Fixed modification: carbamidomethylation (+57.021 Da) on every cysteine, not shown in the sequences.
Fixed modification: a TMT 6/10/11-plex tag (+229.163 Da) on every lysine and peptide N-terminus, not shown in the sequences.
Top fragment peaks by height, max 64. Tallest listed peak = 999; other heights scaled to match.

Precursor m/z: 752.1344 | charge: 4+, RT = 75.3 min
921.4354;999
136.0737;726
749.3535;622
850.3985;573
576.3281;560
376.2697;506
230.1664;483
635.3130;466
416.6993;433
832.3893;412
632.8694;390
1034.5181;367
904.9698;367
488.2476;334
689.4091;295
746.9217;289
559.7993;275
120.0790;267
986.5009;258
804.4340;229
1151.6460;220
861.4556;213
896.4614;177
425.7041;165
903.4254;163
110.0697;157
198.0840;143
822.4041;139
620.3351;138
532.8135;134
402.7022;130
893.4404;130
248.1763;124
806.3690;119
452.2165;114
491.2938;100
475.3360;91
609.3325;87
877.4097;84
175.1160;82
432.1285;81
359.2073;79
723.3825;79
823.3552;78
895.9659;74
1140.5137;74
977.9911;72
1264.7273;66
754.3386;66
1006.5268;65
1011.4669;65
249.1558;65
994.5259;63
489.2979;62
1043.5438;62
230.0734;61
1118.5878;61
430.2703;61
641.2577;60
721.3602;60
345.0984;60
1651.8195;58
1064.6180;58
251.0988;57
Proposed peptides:
* EEFNTAIYSNDDLLSSKEDK (99%)
Mods: only the fixed ones | Formula: C123[13C]12H212N27[15N]3O46 | Monoisotopic mass: 3004.5486 Da | Matched intensity: 79% | Bond coverage: 19 of 19 | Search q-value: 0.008 | Protein's organism: Mus musculus | Precursor neutral mass: 3004.508 Da | Specificity: one end was not made by the enzyme | Residues whose order the peaks leave open: none
Matched peaks:
- 376.27: y1
- 491.29: y2
- 620.34: y3
- 489.30: y4^2
- 1064.62: y5
- 532.81: y5^2
- 1151.65: y6
- 576.33: y6^2
- 1264.73: y7
- 632.87: y7^2
- 689.41: y8^2
- 746.92: y9^2
- 804.43: y10^2
- 861.46: y11^2
- 904.97: y12^2
- 986.50: y13^2
- 359.21: b1
- 488.25: b2
- 635.31: b3
- 749.35: b4
- 850.40: b5
- 921.44: b6
- 1034.52: b7
- 895.97: y12-H2O^2
- 896.46: y12-NH3^2
- 977.99: y13-NH3^2
- 832.39: b5-H2O
- 903.43: b6-H2O
- 721.36: a4
- 822.40: a5
- 893.44: a6
- 1006.53: a7
- 230.07: internal ND
- 251.10: internal YS
- 345.10: internal NDD
- 432.13: internal SNDD
- 120.08: imm(F)
- 136.07: imm(Y)
- 230.17: whole tag

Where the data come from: This sample is of Mus musculus origin. Recorded for this sample: run type: fraction series; material: striatum; mixed conditions: vehicle + L-dopa and sitagliptin + L-dopa; fraction: fraction 11. Protein digestion was performed with trypsin. Mass spectrometer: Orbitrap Exploris 240. Fragmentation method: HCD.